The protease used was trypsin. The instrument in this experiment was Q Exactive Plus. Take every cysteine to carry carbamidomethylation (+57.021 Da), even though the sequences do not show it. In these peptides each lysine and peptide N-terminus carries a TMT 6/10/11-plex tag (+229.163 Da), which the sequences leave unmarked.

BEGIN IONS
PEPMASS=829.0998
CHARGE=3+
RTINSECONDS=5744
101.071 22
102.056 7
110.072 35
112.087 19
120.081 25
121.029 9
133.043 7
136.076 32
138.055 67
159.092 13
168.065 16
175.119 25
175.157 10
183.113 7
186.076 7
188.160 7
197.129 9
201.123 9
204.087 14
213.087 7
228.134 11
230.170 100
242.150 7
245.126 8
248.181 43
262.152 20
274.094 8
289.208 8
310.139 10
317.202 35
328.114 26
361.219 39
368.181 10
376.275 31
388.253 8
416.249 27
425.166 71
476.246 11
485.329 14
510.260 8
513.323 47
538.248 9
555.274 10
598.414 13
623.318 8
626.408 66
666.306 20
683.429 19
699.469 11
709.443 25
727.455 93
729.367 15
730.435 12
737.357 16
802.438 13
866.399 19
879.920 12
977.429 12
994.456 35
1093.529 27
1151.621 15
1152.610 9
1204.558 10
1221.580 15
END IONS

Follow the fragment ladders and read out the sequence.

Since the precursor at m/z 829.0998 has charge 3+, its neutral mass is 2484.278 Da.

y ions: C-terminus first, starting mass water plus a proton (19.018):
y1 175.119: +156.101 = R
y2 262.152: +87.033 = S
y3 361.219: +99.067 = V
y4 476.246: +115.027 = D
y5 623.318: +147.072 = F
y6 737.357: +114.039 = N
y7 866.399: +129.042 = E
y8 994.456: +128.057 = Q
y9 1093.529: +99.073 = V
y10 1221.580: +128.051 = Q
From the final y ion to the whole peptide (MH+): 1263.70 = residues not identified by this step

b ladder, read from the N-terminal end, beginning with a proton (1.007):
b1 317.202: +316.195 = S with the terminal +229.16
b3 513.323: +196.121 = tentatively P + V, order unknown
b4 626.408: +113.085 = L/I
b5 727.455: +101.047 = T
b ion 1151.621: +424.166 = residues not identified by this step

Across the two ladders, b 1151.621 to the complement of y 1221.580: 113.09 = L/I

Partial sequence: S[gap 196.121]LT[gap 424.166]LQVQENFDVSR. L is written for L/I.

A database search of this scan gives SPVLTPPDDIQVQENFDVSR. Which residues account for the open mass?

The gap of 196.121 is PV, calculated 196.121.
The gap of 424.166 is PPDD, calculated 424.159.
The whole peptide comes to 2484.270 Da, against 2484.278 measured.

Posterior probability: 0.99
Annotation:
175.12 y1
262.15 y2
361.22 y3
476.25 y4
623.32 y5
737.36 y6
866.40 y7
994.46 y8
1093.53 y9
1221.58 y10
879.92 y15²⁺
317.20 b1
513.32 b3
626.41 b4
727.46 b5
1151.62 b9
245.13 y2-NH3
977.43 y8-NH3
1204.56 y10-NH3
709.44 b5-H2O
289.21 a1
485.33 a3
598.41 a4
197.13 int(PV)
213.09 int(PD)
228.13 int(QV)
242.15 int(IQ)
310.14 int(PPD)
328.11 int(PDD)
425.17 int(PPDD)
538.25 int(PPDDI)
666.31 int(PPDDIQ)
101.07 imm(Q)
102.06 imm(E)
112.09 imm(R-NH3)
120.08 imm(F)
230.17 intact tag